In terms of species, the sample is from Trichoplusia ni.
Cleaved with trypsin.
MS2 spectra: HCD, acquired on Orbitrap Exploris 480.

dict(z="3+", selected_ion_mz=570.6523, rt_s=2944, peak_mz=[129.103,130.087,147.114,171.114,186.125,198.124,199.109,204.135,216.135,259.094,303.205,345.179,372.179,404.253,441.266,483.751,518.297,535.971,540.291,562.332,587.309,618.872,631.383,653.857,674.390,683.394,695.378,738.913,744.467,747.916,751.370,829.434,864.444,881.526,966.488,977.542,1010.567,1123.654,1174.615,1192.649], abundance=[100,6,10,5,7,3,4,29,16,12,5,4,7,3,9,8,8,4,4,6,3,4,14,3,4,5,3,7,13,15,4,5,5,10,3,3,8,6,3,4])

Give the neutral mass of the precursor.
1708.935 Da. Working: subtract the proton mass 1.00728 from the m/z, then multiply by 3.

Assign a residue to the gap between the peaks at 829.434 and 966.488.
Difference 137.054, in line with histidine (H) (residue mass 137.059).

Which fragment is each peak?
  147.114 y1
  204.135 y2
  303.205 y3
  404.253 y4
  518.297 y5
  631.383 y6
  744.467 y7
  881.526 y8
  441.266 y8^2
  1010.567 y9
  1123.654 y10
  562.332 y10^2
  618.872 y11^2
  683.394 y12^2
  747.916 y13^2
  216.135 b2
  345.179 b3
  587.309 b5
  829.434 b7
  966.488 b8
  483.751 b8^2
  540.291 b9^2
  653.857 b11^2
  129.103 y1-H2O
  130.087 y1-NH3
  186.125 y2-H2O
  674.390 y12-H2O^2
  738.913 y13-H2O^2
  198.124 b2-H2O
  199.109 b2-NH3
  695.378 b12-H2O^2
  259.094 EE internal
  372.179 EEI internal

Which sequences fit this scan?
SKEEILEHLINTVGK
Match confidence: confident, 99%